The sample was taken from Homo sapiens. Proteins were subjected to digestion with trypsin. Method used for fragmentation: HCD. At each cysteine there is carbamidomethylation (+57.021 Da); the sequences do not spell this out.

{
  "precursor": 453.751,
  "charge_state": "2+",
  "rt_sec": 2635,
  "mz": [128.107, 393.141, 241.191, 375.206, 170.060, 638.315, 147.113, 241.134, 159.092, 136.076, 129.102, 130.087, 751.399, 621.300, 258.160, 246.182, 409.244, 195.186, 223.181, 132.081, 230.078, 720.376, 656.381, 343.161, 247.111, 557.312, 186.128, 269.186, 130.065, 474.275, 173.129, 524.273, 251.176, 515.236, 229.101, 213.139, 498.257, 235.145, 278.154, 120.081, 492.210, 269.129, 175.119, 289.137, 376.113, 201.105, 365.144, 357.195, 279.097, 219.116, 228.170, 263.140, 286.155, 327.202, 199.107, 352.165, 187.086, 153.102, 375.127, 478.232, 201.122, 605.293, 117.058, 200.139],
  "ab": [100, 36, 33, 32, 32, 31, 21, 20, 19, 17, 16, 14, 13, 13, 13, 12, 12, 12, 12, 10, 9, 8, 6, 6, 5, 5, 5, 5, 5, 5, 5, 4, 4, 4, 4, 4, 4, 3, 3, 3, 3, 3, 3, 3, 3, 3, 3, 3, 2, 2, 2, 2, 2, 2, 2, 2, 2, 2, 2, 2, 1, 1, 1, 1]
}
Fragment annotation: 147.113 (y1), 246.182 (y2), 409.244 (y3), 524.273 (y4), 638.315 (y5), 751.399 (y6), 269.186 (b2), 498.257 (b4), 129.102 (y1-H2O), 130.087 (y1-NH3), 228.170 (y2-H2O), 251.176 (b2-H2O), 128.107 (a1), 241.191 (a2), 230.078 (internal-ND), 235.145 (internal-YV-CO), 263.140 (internal-YV), 279.097 (internal-DY), 343.161 (internal-IND), 393.141 (internal-NDY), 492.210 (internal-NDYV), 136.076 (Imm-Y)
Interpretation: [Acetyl]-LINDYVK
How sure: 0.99
Mods: acetylation on the N-terminus; Elemental formula: C42H67N9O13; Theoretical neutral mass: 905.4858 Da; Share of listed intensity explained: 57%; Taxon: Homo sapiens; Neutral mass: 905.487 Da; Order not fixed by the main ion series: none